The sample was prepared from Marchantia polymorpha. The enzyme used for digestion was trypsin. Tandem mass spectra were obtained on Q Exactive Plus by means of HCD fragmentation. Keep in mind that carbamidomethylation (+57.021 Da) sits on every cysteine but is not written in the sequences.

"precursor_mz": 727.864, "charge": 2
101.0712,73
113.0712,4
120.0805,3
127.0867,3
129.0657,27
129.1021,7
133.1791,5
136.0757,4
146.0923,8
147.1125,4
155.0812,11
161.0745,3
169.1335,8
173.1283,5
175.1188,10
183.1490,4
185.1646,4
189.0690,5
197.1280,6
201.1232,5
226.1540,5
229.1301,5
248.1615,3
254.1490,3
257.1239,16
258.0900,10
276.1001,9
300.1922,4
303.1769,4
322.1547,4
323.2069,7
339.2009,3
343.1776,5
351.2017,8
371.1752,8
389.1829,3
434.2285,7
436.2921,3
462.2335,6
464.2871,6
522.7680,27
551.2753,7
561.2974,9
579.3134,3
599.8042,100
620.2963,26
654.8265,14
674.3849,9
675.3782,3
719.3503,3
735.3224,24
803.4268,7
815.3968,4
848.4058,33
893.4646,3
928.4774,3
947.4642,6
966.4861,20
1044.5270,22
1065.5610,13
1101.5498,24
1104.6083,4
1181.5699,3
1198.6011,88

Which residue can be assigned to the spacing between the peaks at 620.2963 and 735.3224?
The gap is 115.0261, which matches aspartate (D), residue mass 115.0269.

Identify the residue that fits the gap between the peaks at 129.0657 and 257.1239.
That is a gap of 128.0582, so it matches glutamine (Q) (residue mass 128.0586).

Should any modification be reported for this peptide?
No reportable modification.

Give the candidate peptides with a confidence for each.
GAQPGPVLDWMQR
How sure: confident, 99%

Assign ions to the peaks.
- 599.8042: y10++
- 1198.6011: y10
- 101.0712: a2
- 848.4058: y6
- 522.7680: y8++
- 129.0657: b2
- 620.2963: y4
- 735.3224: y5
- 1101.5498: y9
- 1044.5270: y8
- 257.1239: b3
- 654.8265: y11-H2O++
- 155.0812: int. PG
- 175.1188: y1
- 351.2017: int. PGPV
- 169.1335: int. PV-CO
- 551.2753: y9++
- 197.1280: int. PV
- 464.2871: int. PGPVL
- 229.1301: a3
- 303.1769: y2
- 127.0867: int. PG-CO
- 254.1490: int. GPV
- 719.3503: p-NH3++
- 579.3134: int. PGPVLD
- 1181.5699: y10-NH3

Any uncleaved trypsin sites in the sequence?
The peptide contains none.

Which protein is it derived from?
Protein kinase domain-containing protein (Mp_7g17560, A0AAF6C0T5), residues 166 to 178.

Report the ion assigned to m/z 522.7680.
Ion y8++ is the peak at m/z 522.7680: the last 8 residues (PVLDWMQR), charge 2+.